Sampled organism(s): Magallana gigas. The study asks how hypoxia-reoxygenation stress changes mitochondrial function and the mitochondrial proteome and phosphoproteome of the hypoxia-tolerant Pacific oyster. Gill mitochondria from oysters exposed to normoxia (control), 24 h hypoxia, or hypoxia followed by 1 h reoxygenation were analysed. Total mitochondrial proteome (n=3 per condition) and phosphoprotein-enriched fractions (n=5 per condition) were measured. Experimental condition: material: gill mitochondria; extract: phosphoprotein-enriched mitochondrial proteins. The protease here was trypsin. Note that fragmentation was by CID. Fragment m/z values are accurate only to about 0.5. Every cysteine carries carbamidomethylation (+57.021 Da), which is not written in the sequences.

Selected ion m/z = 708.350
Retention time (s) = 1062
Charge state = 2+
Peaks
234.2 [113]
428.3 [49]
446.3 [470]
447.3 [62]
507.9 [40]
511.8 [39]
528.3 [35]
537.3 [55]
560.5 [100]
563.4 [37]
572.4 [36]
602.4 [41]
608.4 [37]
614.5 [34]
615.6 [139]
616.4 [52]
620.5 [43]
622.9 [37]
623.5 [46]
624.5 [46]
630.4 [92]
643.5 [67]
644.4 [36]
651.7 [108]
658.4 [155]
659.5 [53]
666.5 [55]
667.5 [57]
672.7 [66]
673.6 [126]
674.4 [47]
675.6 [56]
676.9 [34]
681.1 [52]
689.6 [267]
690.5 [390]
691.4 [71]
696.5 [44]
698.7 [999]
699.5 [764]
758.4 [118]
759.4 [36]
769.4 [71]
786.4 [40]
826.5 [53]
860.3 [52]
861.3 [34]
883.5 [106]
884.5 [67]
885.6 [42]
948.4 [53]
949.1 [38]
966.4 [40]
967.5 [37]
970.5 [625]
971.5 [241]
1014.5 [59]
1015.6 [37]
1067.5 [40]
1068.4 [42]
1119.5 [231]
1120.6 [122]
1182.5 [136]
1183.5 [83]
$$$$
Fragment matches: 234.2 (y2) | 446.3 (y4) | 658.4 (y6) | 786.4 (y7) | 511.8 (y9^2) | 1119.5 (y10) | 560.5 (y10^2) | 630.4 (b6) | 758.4 (b7) | 970.5 (b9) | 1067.5 (b10) | 1182.5 (b11) | 769.4 (y7-NH3) | 615.6 (y11-H2O^2) | 602.4 (a6) | 447.3 (y4+i) | 659.5 (y6+i) | 759.4 (b7+i) | 971.5 (b9+i) | 1120.6 (y10+i) | 1183.5 (b11+i)
Suggested sequence: APQPHVQPDPDSK
Probability: 99%
Elemental formula: C61H94N18O21; Precursor neutral mass: 1414.685 Da